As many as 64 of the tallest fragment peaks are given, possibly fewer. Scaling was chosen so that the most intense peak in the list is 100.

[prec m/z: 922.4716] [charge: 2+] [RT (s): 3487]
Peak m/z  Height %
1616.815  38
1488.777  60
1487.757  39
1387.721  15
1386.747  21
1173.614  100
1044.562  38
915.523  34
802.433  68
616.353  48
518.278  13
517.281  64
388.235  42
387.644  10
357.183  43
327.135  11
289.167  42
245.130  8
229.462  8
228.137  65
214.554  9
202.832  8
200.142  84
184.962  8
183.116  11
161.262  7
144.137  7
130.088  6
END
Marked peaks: 289.167 is y(3) +GGR | 388.235 is y(4) +V | 517.281 is y(5) +E | 616.353 is y(6) +V | 802.433 is y(7) +W | 915.523 is y(8) +L | 1044.562 is y(9) +E | 1173.614 is y(10) +E | 1386.747 is y(12) +NV | 1487.757 is y(13) +T | 1616.815 is y(14) +E | 228.137 is b(2) +NL | 357.183 is b(3) +E | 200.142 is a(2)
Top candidate: NLETNVEELWVEVGGR
Confidence: 0.99
Modified residues: none
Formula: C80H126N22O28
Monoisotopic mass: 1842.9112 Da
Matched intensity: 80%
Backbone bonds with an ion: 11 of 15
Taxon: Homo sapiens

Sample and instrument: The sample was prepared from Homo sapiens. Frag. method: HCD.